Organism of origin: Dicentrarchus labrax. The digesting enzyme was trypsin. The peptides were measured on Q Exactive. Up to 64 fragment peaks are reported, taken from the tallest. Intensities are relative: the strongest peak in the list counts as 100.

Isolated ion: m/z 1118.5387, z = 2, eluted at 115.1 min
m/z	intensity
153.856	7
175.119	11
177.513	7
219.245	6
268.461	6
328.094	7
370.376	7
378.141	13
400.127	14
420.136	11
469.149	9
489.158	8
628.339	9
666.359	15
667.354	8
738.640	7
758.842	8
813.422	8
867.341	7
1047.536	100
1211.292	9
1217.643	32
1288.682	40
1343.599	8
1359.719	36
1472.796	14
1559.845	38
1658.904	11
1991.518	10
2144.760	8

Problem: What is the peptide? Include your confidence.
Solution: EQC[Carbamidomethyl]C[Carbamidomethyl]VSLAAGLPHFSSGIFR
Reliability: firm
Could also be: none in contention

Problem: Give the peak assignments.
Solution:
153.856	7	n/a
175.119	11	y(1)
177.513	7	n/a
219.245	6	n/a
268.461	6	n/a
328.094	7	n/a
370.376	7	n/a
378.141	13	n/a
400.127	14	b(3)-H2O
420.136	11	internal C[Carbamidomethyl]C[Carbamidomethyl]V
469.149	9	n/a
489.158	8	n/a
628.339	9	n/a
666.359	15	y(6)
667.354	8	n/a
738.640	7	n/a
758.842	8	n/a
813.422	8	y(7)
867.341	7	n/a
1047.536	100	y(9)
1211.292	9	n/a
1217.643	32	y(11)
1288.682	40	y(12)
1343.599	8	n/a
1359.719	36	y(13)
1472.796	14	y(14)
1559.845	38	y(15)
1658.904	11	y(16)
1991.518	10	n/a
2144.760	8	n/a

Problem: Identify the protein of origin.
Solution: Glycogen debranching enzyme (agla, A0A8C4DB78), residues 1086 to 1105.

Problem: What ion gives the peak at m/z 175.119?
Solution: The peak at m/z 175.119 is assigned to y(1), which represents the last residue (R), charge 1+.

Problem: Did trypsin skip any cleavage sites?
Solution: None were missed.